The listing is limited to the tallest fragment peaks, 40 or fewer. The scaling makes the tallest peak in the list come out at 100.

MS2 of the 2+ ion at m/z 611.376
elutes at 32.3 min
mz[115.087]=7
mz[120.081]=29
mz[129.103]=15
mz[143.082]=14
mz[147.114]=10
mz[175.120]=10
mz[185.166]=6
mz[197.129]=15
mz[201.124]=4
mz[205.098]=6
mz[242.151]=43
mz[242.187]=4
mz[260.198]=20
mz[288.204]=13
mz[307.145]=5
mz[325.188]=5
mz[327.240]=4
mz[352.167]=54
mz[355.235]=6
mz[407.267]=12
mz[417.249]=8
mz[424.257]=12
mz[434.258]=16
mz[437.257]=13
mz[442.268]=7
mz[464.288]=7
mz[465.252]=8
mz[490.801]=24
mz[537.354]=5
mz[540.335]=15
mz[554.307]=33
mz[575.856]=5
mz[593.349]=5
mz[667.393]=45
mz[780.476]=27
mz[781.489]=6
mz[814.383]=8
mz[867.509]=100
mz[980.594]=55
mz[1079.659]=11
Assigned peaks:
y1+	175.12
y2+	288.20
y3+	417.25
y4+	554.31
y5+	667.39
y6+	780.48
y7+	867.51
y7++	434.26
y8+	980.59
y8++	490.80
y9+	1079.66
y9++	540.34
y10++	575.86
b2+	143.08
b3+	242.15
b4+	355.24
b5+	442.27
b5-H2O+	424.26
a2+	115.09
a4+	327.24
int(LS)	201.12
Possible sequences:
#1 AAVLSILHELR | 99%
Modified residues: none
Molecular formula: C55H96N16O15
Bonds covered: 10 of 10
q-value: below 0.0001
From protein: Protein translocase subunit SecA (secA, Q72DV4)
Measured neutral mass: 1220.737 Da
Residues whose order the peaks leave open: none

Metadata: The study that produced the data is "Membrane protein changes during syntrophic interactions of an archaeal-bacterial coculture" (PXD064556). The study's record names Nitratidesulfovibrio vulgaris str. Hildenborough and Methanococcus maripaludis S2. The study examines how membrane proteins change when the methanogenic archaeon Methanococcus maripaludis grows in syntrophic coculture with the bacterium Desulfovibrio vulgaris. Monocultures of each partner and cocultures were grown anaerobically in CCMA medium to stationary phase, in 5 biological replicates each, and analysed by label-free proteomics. Sample details: material: whole cells; medium: CCMA medium, anaerobic, 37 °C; time: stationary phase. The peptides result from digestion with trypsin. Precursors were fragmented using HCD; instrument: Orbitrap Exploris 480.